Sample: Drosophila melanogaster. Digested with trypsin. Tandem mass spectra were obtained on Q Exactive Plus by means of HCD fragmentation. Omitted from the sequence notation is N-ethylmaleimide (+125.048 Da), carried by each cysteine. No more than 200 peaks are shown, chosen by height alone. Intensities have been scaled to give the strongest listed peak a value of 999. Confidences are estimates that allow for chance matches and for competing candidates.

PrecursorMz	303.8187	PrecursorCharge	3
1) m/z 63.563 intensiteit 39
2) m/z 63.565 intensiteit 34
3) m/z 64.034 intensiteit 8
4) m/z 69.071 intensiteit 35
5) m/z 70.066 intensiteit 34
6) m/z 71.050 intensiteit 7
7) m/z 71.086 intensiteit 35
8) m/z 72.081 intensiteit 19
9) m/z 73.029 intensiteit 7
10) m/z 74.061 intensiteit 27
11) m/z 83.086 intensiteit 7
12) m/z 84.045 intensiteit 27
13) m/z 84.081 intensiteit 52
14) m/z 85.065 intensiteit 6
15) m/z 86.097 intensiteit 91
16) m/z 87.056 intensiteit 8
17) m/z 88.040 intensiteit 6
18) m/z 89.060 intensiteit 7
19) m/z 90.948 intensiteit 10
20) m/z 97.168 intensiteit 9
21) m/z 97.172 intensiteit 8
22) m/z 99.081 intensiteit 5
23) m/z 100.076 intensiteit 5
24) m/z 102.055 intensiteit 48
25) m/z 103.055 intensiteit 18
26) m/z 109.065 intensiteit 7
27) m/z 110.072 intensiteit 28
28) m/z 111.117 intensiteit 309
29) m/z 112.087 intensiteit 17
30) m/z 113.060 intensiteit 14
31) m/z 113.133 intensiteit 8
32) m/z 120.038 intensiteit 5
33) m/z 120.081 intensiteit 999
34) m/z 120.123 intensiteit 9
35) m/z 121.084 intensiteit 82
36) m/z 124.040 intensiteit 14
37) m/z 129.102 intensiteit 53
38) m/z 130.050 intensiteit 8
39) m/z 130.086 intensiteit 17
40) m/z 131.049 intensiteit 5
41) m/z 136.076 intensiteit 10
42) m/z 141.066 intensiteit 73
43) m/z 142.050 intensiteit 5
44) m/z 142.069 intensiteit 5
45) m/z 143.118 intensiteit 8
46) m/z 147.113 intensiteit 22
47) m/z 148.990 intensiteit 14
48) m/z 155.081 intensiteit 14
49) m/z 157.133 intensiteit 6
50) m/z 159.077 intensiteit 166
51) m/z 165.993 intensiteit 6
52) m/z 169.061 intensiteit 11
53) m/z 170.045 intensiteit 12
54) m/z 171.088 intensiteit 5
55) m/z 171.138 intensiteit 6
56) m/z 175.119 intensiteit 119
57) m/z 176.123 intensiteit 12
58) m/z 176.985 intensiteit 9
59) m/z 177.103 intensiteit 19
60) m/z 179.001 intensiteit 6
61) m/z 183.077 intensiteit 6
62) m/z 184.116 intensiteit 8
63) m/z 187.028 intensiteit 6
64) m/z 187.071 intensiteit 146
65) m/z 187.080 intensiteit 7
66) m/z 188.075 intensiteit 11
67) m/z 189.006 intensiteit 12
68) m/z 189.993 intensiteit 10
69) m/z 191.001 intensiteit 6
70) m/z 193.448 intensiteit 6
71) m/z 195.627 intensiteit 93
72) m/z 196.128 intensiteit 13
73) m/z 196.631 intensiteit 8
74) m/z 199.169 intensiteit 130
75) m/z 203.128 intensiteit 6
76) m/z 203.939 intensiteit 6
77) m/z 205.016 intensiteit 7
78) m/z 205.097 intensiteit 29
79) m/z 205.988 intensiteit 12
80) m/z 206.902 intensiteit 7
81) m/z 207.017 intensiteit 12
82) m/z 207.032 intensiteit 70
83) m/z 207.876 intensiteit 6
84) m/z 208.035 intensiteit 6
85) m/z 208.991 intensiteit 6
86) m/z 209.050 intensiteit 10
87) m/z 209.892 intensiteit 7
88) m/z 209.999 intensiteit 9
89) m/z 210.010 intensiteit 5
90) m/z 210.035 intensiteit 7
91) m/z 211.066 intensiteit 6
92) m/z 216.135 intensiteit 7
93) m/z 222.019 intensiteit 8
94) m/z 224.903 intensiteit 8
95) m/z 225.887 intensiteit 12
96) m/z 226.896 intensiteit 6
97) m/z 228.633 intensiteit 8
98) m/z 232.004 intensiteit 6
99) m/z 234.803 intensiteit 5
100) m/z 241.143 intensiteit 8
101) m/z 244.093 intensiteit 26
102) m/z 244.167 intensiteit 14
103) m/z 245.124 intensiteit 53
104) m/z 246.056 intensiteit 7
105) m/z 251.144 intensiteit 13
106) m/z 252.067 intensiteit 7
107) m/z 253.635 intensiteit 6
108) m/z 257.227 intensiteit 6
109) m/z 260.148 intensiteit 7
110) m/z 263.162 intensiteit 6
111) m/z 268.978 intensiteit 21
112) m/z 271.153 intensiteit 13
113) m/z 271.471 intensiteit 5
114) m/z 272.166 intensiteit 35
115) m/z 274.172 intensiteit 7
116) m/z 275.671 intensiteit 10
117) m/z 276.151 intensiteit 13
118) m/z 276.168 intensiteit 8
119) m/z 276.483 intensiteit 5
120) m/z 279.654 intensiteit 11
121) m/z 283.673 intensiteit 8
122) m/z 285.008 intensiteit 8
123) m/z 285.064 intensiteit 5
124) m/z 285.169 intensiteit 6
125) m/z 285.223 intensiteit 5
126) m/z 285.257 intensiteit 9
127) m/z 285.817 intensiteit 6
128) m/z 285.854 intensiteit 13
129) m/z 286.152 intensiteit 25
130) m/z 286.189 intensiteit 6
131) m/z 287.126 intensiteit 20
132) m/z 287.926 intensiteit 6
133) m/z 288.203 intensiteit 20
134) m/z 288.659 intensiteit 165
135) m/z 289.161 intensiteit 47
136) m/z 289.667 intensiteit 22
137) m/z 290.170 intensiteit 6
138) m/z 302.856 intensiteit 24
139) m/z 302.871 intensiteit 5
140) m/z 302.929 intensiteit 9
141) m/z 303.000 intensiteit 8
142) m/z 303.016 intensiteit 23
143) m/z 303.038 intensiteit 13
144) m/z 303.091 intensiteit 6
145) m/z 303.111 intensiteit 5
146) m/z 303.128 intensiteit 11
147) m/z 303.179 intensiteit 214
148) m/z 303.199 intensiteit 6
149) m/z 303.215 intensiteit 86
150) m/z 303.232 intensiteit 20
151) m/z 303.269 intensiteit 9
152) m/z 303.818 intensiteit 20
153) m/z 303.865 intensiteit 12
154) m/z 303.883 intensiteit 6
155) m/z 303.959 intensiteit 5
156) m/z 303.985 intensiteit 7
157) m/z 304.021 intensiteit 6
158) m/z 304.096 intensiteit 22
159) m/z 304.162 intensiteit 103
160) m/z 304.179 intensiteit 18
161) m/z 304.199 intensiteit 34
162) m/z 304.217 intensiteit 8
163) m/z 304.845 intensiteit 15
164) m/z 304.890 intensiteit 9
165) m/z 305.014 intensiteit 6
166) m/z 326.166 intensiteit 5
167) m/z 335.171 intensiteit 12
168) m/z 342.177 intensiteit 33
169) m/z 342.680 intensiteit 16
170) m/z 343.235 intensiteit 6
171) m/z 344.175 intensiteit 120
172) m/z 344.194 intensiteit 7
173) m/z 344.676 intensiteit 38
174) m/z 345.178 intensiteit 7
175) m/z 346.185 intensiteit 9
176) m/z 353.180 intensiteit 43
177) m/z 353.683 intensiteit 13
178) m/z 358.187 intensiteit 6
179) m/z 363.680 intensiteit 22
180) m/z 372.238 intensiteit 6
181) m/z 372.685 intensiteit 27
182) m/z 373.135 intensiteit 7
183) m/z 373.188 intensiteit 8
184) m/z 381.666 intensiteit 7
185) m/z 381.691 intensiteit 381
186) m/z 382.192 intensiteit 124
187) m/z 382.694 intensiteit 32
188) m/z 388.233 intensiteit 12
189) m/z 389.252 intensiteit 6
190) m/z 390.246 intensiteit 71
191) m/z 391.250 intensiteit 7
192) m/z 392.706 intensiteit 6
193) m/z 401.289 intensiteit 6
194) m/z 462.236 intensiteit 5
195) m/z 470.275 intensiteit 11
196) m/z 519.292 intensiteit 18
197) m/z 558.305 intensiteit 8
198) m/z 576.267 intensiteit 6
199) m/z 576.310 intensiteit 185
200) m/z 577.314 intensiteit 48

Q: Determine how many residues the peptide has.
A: 8 amino acid residues.

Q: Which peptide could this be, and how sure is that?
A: FGEGESKR
How sure: 99%

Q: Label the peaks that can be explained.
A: immonium E-H2O at 84.045 | immonium K-NH3 at 84.081 | immonium E at 102.055 | immonium R-NH3 at 112.087 | immonium F at 120.081 | immonium F 13C at 121.084 | int(GE-CO) at 159.077 | int(GE-H2O) at 169.061 | y1 at 175.119 | y1 13C at 176.123 | a2 at 177.103 | int(GE) at 187.071 | int(GE) 13C at 188.075 | y3 2+ at 195.627 | y3 2+ 13C at 196.128 | b2 at 205.097 | int(SK) at 216.135 | int(GEG) at 244.093 | y4-H2O 2+ at 251.144 | y4 2+ at 260.148 | y5-H2O 2+ at 279.654 | y5 2+ at 288.659 | y5 2+ 13C at 289.161 | prec 3+ at 303.818 | y6-H2O 2+ at 344.175 | y6-H2O 2+ 13C at 344.676 | int(ESK) at 345.178 | y6 2+ at 353.180 | y6 2+ 13C at 353.683 | y3-H2O at 372.238 | y7-H2O 2+ at 372.685 | int(GEGE) at 373.135 | y7-H2O 2+ 13C at 373.188 | y7 2+ at 381.691 | y7 2+ 13C at 382.192 | y7 2+ 13C2 at 382.694 | y3 at 390.246 | y3 13C at 391.250 | y4 at 519.292 | y5-H2O at 558.305 | y5 at 576.310 | y5 13C at 577.314

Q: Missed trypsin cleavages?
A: Cleavage did not occur after K7; the total is 1.

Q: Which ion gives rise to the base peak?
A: m/z 120.081 is labelled immonium F, which refers to the immonium ion of phenylalanine.

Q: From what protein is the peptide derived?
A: Drosophila dodeca-satellite protein 1 (Dp1, Q9U982), residues 113 to 120.

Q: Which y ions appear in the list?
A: y1, y3, y4, y5, y6 and y7.